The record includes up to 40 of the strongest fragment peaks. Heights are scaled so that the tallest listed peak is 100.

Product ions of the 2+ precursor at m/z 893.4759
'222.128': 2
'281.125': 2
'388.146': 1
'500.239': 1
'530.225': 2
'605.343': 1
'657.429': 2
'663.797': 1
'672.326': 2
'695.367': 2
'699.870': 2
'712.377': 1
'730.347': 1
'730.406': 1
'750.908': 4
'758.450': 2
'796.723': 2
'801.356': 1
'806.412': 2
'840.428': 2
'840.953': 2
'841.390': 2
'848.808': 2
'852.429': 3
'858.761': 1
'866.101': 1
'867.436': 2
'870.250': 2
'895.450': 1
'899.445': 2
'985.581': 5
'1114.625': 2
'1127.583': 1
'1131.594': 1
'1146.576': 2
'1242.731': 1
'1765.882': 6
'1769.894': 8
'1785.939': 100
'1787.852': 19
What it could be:
#1 (+57.02)-LDEEKENLTQQLLR (outside chance, 30%)
#2 LD(+57.02)EEKENLTQQLLR (outside chance, 5%)
The peaks do not settle the modification site.
Measured neutral mass: 1784.937 Da
Labelled peaks for the leading candidate: 672.326 -> b5, 750.908 -> y12(2+), 758.450 -> y6, 801.356 -> b6, 806.412 -> b13(2+), 985.581 -> y8, 1114.625 -> y9, 1242.731 -> y10, 1785.939 -> prec

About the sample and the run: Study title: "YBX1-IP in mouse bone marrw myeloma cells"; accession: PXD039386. The sample analysed here came from Mus musculus. Conditions of this sample: material: bone marrow myeloma cells; treatment: immunoprecipitation with anti-YBX1 antibody; extract: YBX1 immunoprecipitate, in-gel trypsin digest. Digestion: trypsin. Instrument: Q Exactive HF (fragmentation by CID).